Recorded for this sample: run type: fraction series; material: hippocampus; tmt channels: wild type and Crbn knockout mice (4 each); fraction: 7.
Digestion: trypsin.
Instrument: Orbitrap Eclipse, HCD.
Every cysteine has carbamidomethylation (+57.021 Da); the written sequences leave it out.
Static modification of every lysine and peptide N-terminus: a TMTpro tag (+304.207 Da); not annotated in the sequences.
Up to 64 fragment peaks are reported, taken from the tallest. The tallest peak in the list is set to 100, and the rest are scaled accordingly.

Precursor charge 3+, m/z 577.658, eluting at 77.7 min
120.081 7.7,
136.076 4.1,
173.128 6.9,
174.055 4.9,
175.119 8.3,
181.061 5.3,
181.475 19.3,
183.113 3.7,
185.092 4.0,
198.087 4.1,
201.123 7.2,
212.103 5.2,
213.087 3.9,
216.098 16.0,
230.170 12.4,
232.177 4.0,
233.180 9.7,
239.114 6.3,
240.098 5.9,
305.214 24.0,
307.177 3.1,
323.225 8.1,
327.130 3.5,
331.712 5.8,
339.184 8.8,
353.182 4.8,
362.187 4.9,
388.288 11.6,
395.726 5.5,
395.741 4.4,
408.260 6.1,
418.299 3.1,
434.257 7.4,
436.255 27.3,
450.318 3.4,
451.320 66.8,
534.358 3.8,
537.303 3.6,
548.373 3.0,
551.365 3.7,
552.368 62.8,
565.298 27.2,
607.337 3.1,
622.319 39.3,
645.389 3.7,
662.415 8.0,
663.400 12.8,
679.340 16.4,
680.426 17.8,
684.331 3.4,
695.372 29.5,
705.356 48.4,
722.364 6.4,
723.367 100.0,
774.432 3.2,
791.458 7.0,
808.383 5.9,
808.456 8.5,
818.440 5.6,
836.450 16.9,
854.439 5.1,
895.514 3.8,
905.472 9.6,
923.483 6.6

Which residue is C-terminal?
Lysine (K).

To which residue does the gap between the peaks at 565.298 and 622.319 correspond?
Between the peaks lies a gap of 57.021, matching glycine (G), for which the residue mass is 57.021.

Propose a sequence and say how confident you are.
MEGTISQQTK
Confidence: 99%

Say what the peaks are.
173.13 IS-CO internal | 183.11 IS-H2O internal | 198.09 SQ-H2O internal | 201.12 IS internal | 216.10 SQ internal | 305.21 intact tag | 331.71 y3-H2O++ | 395.74 y4-H2O++ | 408.26 a1+ | 436.26 b1+ | 451.32 y1+ | 534.36 y2-H2O+ | 537.30 a2+ | 552.37 y2+ | 565.30 b2+ | 622.32 b3+ | 662.42 y3-H2O+ | 663.40 y3-NH3+ | 680.43 y3+ | 695.37 a4+ | 705.36 b4-H2O+ | 723.37 b4+ | 791.46 y4-NH3+ | 808.46 a5+ | 818.44 b5-H2O+ | 836.45 b5+ | 895.51 y5+ | 905.47 b6-H2O+ | 923.48 b6+

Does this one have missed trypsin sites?
It has none.

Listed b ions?
b1, b2, b3, b4, b5 and b6.

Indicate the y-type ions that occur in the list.
y1, y2, y3 and y5.